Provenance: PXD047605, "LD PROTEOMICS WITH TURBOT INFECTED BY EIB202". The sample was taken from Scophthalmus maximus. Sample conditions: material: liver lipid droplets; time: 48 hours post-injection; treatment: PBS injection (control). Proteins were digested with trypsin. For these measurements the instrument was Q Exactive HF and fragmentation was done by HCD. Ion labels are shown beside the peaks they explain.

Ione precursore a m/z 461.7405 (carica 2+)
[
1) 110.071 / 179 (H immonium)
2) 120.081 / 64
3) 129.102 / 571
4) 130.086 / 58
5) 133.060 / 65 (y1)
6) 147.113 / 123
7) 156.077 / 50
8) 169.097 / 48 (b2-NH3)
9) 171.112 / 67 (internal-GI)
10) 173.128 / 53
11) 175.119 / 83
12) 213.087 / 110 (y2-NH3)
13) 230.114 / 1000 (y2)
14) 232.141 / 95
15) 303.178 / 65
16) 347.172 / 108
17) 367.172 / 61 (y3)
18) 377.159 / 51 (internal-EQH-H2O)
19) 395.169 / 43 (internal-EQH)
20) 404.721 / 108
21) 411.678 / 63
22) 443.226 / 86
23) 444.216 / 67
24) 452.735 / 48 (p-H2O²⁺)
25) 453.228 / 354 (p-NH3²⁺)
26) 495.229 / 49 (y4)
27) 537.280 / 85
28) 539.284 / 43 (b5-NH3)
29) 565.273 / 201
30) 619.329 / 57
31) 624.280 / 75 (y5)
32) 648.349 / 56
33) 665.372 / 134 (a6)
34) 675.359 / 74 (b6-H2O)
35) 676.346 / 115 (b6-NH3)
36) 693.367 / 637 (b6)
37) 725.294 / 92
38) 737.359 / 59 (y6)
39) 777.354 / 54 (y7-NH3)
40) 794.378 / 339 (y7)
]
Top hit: KGIEQHPN, near certain, 99%
Modifications: none
Molecular formula: C39H63N13O13
Calculated monoisotopic mass: 921.4668 Da
Mass error: -0.4 ppm
Bond coverage: 7 of 7
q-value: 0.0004
Observed mass: 921.466 Da
Termini: one end was not made by the enzyme
Stretches of unproven order: none